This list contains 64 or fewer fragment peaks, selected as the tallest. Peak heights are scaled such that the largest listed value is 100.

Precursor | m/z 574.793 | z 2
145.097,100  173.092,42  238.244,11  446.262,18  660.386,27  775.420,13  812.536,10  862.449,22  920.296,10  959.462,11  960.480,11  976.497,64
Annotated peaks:
446.262,y_4
660.386,y_6 +TI
775.420,y_7 +D
862.449,y_8 +S
976.497,y_9 +N
173.092,b_2 +TA
959.462,y_9-NH3
145.097,a_2
Sequence: TANSDTIGLEK, probability 99%
Elemental formula: C47H81N13O20; Share of listed intensity explained: 88%; Bonds covered: 5 of 10; Protein match: Glutathione reductase (BV898_12893, A0A1W0WCD7); Residues: 318-328; Species: Hypsibius exemplaris; Residues whose order the peaks leave open: T1-A2, T6-I7, G8-K11

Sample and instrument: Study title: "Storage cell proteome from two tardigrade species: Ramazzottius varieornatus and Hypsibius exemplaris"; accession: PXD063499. Species in the dataset: Ramazzottius varieornatus and Hypsibius exemplaris. Two tardigrade species with different desiccation tolerance were compared by proteomics of their isolated storage cells, aiming to identify protein differences that could explain the tolerance disparity. Storage cells were isolated from starved adult animals of each species. The sample: material: storage cells; treatment: starved 48 h. Proteolytic enzyme: trypsin. Spectra were recorded on Orbitrap Exploris 480 using HCD fragmentation.